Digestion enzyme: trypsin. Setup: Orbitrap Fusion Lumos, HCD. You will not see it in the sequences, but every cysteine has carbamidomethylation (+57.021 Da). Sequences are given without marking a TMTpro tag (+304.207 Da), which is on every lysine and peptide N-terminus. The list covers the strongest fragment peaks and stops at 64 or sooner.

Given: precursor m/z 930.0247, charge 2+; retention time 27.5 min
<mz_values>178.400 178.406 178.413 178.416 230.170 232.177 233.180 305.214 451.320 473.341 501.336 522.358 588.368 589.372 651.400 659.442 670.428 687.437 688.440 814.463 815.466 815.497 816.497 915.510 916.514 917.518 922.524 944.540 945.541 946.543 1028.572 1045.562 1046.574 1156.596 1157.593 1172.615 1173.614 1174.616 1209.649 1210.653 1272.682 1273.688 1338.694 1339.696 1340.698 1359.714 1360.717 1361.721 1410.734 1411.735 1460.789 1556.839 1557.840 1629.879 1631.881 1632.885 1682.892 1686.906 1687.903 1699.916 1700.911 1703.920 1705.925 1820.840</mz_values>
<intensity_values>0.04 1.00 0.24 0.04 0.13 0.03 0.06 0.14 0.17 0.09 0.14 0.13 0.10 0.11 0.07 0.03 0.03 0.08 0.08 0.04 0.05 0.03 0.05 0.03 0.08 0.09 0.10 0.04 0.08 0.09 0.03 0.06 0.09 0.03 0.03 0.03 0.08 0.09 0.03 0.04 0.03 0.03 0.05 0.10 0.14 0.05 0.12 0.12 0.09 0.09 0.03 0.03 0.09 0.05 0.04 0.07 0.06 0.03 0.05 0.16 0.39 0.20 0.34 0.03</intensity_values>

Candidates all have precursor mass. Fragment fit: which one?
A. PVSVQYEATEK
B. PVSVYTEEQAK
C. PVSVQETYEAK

Choose C, PVSVQETYEAK. Totals of matched b and y ions: 6 for A, 7 for B and 11 for C.

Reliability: high
Peak identities: intact tag = 305.214 | y1 = 451.320 | a2 = 473.341 | b2 = 501.336 | y2 = 522.358 | b3 = 588.368 | y3 = 651.400 | a4 = 659.442 | b4 = 687.437 | y4 = 814.463 | b5 = 815.497 | y5 = 915.510 | b6 = 944.540 | y7 = 1172.615 | y9-18 = 1340.698